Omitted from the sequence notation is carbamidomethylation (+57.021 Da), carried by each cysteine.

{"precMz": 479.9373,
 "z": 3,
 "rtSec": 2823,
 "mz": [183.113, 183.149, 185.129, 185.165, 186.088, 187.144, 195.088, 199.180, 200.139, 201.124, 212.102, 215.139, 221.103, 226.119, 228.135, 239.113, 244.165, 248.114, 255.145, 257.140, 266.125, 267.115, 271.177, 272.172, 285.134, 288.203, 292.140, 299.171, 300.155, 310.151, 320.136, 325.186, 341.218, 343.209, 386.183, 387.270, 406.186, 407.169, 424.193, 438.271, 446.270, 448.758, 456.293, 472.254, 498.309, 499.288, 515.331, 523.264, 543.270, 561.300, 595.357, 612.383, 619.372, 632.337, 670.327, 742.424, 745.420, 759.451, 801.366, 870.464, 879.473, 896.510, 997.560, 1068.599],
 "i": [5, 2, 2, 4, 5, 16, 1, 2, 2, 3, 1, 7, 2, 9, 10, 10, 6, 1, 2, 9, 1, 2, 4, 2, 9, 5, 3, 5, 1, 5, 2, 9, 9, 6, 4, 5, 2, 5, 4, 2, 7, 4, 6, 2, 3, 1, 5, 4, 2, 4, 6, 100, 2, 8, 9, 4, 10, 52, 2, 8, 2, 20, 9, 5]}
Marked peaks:
288.203,y2
387.270,y3
515.331,y4
612.383,y5
759.451,y6
896.510,y7
448.758,y7++
997.560,y8
499.288,y8++
1068.599,y9
632.337,b12++
271.177,y2-NH3
498.309,y4-NH3
595.357,y5-NH3
742.424,y6-NH3
879.473,y7-NH3
185.129,int. AL
186.088,int. NA
200.139,int. LN-CO
221.103,int. TH-H2O
226.119,int. PQ
228.135,int. LN
239.113,int. TH
257.140,int. HF-CO
285.134,int. HF
292.140,int. ATH-H2O
299.171,int. ALN
310.151,int. ATH
325.186,int. PQV
341.218,int. QVL
386.183,int. THF
424.193,int. NATH
438.271,int. PQVL
472.254,int. FPQV
Likeliest peptide: AALNATHFPQVLR, very strong
Elemental formula: C65H104N20O17
Calculated mass: 1436.7888 Da
Share of listed intensity explained: 73%
Backbone bonds with an ion: 9 of 12
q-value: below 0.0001
From protein: Uncharacterized protein (LMXM_24_0410, E9AWN1)
Species: Leishmania mexicana
Order taken from the database: A1-N4

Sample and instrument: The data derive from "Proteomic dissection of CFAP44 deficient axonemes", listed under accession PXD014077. The analysed material came from Leishmania mexicana MHOM/GT/2001/U1103. Conditions of this sample: strain: MHOM/GT/2001/U1103 Cas9 T7; material: flagellar skeletons (axonemes) of promastigotes; genotype: parental (Cas9 T7); extract: detergent- and salt-insoluble flagellar skeleton fraction. Proteins were subjected to digestion with trypsin. The mass spectrometer used was Q Exactive, with HCD as the fragmentation method.